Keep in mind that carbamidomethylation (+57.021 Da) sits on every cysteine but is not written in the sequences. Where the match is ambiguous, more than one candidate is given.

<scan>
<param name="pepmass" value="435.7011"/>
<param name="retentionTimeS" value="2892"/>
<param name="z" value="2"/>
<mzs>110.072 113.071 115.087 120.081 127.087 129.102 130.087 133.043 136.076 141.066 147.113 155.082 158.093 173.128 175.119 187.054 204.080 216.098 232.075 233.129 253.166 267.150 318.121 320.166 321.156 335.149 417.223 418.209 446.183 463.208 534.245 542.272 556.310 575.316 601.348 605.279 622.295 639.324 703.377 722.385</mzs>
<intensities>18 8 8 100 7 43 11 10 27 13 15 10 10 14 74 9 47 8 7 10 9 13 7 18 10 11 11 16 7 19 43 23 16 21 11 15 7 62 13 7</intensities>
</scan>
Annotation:
  120.08 imm. F
  127.09 int. PG-CO
  133.04 a1
  136.08 imm. Y
  155.08 int. PG
  158.09 y1-NH3
  175.12 y1
  204.08 a2
  232.08 b2
  320.17 y5²⁺
  321.16 y2-NH3
  542.27 y4
  622.30 y5-NH3
  639.32 y5
Match: CAPGFYR
Est. probability: 85%
Modified residues: only the fixed ones; Calculated monoisotopic mass: 869.3854 Da; Mass error: +2.6 ppm; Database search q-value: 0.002
Looks chimeric with: KQIADFAAQCR/3 at m/z 436.56, with y2 335.15, y3 463.21, y4 534.25, b5 556.31, y5 605.28, b6 703.38

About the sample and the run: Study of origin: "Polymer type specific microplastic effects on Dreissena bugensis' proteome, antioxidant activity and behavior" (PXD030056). Sample: Dreissena rostriformis bugensis. Quagga mussels (Dreissena bugensis) were exposed for nine days to microplastic particles of polyamide, polyethylene terephthalate, polystyrene or polylactic acid, or to ground mussel shell as a natural particle control. Behaviour, antioxidant enzyme activity and the digestive gland proteome were compared between exposure groups. Conditions of this sample: material: digestive gland. Digest: trypsin. What were the spectra measured on? Q Exactive HF-X.